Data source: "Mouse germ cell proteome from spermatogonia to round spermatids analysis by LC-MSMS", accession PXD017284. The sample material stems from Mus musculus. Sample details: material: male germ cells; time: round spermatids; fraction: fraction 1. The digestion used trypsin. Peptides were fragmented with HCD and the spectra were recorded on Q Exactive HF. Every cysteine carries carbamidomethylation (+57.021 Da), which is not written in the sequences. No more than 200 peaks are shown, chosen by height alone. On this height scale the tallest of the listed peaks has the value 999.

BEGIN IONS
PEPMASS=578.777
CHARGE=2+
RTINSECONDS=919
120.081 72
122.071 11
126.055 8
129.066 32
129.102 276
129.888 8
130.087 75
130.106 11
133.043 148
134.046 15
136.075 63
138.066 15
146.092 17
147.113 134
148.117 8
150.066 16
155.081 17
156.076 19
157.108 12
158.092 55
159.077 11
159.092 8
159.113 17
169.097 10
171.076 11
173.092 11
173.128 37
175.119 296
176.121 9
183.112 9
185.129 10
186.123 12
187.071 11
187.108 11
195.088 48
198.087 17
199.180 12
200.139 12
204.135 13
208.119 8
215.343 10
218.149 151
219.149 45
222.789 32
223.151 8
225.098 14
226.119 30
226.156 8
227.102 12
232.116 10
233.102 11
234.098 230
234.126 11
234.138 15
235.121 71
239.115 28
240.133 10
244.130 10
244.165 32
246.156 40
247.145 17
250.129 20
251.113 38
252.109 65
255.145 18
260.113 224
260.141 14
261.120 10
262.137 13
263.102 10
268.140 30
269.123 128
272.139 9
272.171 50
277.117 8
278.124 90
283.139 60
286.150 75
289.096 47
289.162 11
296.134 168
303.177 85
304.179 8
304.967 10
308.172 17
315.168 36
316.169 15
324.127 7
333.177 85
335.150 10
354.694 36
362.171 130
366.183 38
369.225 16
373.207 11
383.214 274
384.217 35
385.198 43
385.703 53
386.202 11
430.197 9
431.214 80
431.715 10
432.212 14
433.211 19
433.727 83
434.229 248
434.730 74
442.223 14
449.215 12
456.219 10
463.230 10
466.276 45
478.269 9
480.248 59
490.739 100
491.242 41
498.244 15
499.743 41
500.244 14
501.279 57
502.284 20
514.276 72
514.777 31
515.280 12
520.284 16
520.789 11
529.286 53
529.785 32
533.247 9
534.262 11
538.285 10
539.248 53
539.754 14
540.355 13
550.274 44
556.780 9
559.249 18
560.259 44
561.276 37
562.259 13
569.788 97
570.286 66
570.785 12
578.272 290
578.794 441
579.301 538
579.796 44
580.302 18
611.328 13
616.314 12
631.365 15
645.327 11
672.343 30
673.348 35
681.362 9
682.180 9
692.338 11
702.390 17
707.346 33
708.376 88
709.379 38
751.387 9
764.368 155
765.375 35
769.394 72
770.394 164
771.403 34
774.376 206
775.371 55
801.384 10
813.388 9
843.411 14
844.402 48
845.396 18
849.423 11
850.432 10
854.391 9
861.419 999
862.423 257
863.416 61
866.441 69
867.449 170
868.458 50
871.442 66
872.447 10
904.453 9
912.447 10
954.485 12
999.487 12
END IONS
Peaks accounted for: {"861.419": "y8", "175.119": "y1", "862.423": "y8 13C", "296.134": "b3", "764.368": "y7", "490.739": "y9-H2O^2", "278.124": "b3-H2O", "303.177": "y3", "431.214": "y8^2", "286.150": "y3-NH3", "120.081": "immonium F", "283.139": "PGQ internal", "158.092": "y1-NH3", "560.259": "b6-H2O", "491.242": "y9-H2O^2 13C", "499.743": "y9^2", "246.156": "y2", "561.276": "y5-H2O", "765.375": "y7 13C", "707.346": "y6", "268.140": "a3", "559.249": "PGQFE internal", "500.244": "y9^2 13C", "843.411": "y8-H2O", "562.259": "y5-NH3", "157.108": "y1-H2O", "159.077": "b2", "431.715": "y8^2 13C", "176.121": "y1 13C", "304.179": "y3 13C"}
Proposed sequence: GTHPGQFEGAR
Conf.: very strong
Next best: none close
Molecular formula: C49H73N17O16 | Calculated monoisotopic mass: 1155.5421 Da | Backbone bonds with an ion: 7 of 10 | Protein: Death-inducer obliterator 1 (Dido1, Q8C9B9) | Species: Mus musculus | Precursor neutral mass: 1155.539 Da | Order not shown by the fragments: G1-T2, Q6-E8
Apparently also in the isolation window: ERYPIDHAR (2+), giving y3 383.214, b3 449.215, y4 498.244, y5 611.328, y6 708.376, b6 774.376, y7 871.442